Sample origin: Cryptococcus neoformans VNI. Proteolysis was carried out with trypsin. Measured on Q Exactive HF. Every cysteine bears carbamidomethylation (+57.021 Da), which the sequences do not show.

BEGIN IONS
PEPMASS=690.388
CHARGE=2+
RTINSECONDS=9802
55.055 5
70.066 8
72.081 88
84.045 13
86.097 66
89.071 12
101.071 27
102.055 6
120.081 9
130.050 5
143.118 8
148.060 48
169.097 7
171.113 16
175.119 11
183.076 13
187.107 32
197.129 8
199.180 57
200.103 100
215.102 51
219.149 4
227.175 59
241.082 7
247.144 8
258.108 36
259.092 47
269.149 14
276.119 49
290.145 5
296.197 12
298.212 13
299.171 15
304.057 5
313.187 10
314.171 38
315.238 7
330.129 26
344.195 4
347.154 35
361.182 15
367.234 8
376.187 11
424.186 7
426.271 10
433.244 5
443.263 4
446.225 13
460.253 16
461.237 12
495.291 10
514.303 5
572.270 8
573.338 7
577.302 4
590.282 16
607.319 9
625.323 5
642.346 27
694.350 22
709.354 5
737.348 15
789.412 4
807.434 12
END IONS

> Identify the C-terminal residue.
Residue: arginine (R).

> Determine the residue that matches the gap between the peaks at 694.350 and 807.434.
It works out to 113.084, which fits leucine or isoleucine (L/I) (residue mass 113.084).

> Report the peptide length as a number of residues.
Residues: 12.

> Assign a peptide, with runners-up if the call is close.
LLAQFLSFVADR
Est. probability: 99%

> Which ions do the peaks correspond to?
72.081: V immonium
84.045: Q-NH3 immonium
86.097: L/I immonium
101.071: Q immonium
120.081: F immonium
175.119: y1
199.180: a2
227.175: b2
290.145: y2
298.212: b3
313.187: internal LAQ
361.182: y3
426.271: b4
460.253: y4
573.338: b5
577.302: y10 2+
607.319: y5
694.350: y6
807.434: y7
Likely interfering peptide: DVVFEFPVVAQE, charge 2, m/z 689.85; its peaks: y1 148.060, b2 215.102, y2 276.119, b3 314.171, y3 347.154, y4 446.225, b4 461.237, b5 590.282, y6 642.346, b6 737.348, y7 789.412